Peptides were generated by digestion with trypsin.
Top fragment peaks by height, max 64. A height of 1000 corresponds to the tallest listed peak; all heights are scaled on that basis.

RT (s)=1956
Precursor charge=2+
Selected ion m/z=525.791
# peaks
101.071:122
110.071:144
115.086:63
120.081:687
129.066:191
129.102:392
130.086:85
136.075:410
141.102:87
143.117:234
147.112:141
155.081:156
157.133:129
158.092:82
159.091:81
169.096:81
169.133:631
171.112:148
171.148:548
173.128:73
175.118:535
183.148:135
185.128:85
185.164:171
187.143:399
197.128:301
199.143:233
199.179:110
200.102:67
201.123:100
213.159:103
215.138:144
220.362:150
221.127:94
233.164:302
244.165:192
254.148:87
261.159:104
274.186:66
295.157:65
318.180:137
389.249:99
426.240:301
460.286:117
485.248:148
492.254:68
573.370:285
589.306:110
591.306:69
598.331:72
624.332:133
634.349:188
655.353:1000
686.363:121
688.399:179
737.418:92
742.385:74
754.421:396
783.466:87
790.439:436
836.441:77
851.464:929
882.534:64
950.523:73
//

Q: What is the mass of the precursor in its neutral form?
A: Using (m/z − 1.00728) × 2, the mass is 1049.567 Da.

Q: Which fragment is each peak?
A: y1 at 175.118, y3 at 485.248, y4 at 598.331, y5 at 655.353, y6 at 754.421, y7^2 at 426.240, b2 at 129.066, b3 at 200.102, y1-NH3 at 158.092, a2 at 101.071, internal PVG at 254.148, internal GIF at 318.180, immonium F at 120.081, immonium Y at 136.075

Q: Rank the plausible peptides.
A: AGAPVGIFYR (99%)

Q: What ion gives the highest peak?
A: m/z 655.353 represents y5, namely the last 5 residues (GIFYR), charge 1+.

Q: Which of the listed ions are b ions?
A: b2 and b3.